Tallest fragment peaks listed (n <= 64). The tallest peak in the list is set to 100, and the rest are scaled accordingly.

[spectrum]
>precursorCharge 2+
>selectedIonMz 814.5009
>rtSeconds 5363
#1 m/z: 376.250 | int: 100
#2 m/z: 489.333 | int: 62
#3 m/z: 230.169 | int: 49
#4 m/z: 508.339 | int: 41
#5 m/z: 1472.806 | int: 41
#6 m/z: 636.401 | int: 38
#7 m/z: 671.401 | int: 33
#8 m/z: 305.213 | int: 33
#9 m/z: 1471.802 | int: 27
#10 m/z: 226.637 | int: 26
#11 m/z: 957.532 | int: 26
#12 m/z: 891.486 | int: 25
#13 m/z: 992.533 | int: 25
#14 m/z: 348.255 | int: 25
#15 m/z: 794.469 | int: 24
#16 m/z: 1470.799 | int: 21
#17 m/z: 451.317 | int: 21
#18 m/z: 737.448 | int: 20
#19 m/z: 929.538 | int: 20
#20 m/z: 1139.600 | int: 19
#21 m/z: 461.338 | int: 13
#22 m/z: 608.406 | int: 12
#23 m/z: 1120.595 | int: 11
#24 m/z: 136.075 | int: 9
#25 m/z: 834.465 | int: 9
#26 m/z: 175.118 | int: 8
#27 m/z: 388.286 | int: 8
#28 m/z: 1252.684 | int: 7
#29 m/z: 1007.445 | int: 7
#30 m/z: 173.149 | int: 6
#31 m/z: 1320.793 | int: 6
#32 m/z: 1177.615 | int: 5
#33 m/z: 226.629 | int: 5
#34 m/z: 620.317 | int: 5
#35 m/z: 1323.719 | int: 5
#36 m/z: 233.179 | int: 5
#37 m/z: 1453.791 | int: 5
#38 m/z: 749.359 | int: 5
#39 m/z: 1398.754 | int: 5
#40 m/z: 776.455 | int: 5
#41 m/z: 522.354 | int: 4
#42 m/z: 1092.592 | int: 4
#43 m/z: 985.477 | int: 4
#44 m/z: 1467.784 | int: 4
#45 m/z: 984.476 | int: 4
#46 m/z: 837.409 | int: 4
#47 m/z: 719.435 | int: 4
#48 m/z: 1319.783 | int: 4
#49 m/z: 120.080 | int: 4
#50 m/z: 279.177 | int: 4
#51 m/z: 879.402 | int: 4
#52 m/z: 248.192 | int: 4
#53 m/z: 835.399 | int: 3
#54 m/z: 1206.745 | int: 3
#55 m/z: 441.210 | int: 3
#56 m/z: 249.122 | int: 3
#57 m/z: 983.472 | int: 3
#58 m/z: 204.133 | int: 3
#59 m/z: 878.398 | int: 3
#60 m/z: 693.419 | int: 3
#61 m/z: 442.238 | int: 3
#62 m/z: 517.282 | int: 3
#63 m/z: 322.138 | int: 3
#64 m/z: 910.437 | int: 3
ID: [TMTpro]-VGANITFVAK[TMTpro] (60%); or another sequence or form (40%)
Measured neutral mass: 1626.987 Da
Assigned peaks: 451.317: y(1); 522.354: y(2); 1206.745: y(9)-H2O; 120.080: immonium F; 305.213: intact tag

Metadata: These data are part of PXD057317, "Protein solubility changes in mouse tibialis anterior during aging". The sample is from Mus musculus. The study examines age-related changes in protein solubility (the insoluble proteome) in mouse tibialis anterior muscle. Soluble and insoluble tissue fractions from mice of different ages were labelled with 18-plex TMT, pooled, and fractionated before LC-MS/MS. Experimental condition: material: tibialis anterior muscle; fraction: 42. Protease: trypsin. Acquisition details: instrument Orbitrap Exploris 480, fragmentation HCD.